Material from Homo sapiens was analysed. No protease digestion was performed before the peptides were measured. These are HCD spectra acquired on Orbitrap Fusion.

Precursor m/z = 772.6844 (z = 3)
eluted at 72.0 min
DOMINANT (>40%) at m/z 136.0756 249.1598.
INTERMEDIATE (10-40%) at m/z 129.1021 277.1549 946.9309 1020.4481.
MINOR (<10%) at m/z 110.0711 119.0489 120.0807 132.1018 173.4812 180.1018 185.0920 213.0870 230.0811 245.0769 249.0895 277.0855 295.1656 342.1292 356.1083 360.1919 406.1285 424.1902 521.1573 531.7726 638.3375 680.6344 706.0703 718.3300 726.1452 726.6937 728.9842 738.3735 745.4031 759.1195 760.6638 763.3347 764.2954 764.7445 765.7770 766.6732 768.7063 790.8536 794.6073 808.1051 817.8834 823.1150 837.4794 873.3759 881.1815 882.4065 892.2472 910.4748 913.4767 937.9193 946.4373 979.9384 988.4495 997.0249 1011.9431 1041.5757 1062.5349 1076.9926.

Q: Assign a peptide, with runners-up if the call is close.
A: YLM(+15.99)EEDEDAYKKQFSQYI (0.99)

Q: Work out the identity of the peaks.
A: [(132.1018, "y1"), (295.1656, "y2"), (913.4767, "y7"), (1041.5757, "y8"), (638.3375, "y10++"), (817.8834, "y13++"), (882.4065, "y14++"), (946.9309, "y15++"), (1020.4481, "y16++"), (680.6344, "y16+++"), (1076.9926, "y17++"), (718.3300, "y17+++"), (277.1549, "b2"), (424.1902, "b3"), (937.9193, "y15-H2O++"), (988.4495, "y16-CH4SO++"), (1011.9431, "y16-NH3++"), (360.1919, "b3-CH4SO"), (249.1598, "a2"), (766.6732, "prec-H2O+++"), (245.0769, "internal ED"), (249.0895, "internal M(+15.99)E-CO"), (277.0855, "internal M(+15.99)E"), (406.1285, "internal M(+15.99)EE"), (521.1573, "internal M(+15.99)EED"), (120.0807, "imm F"), (136.0756, "imm Y")]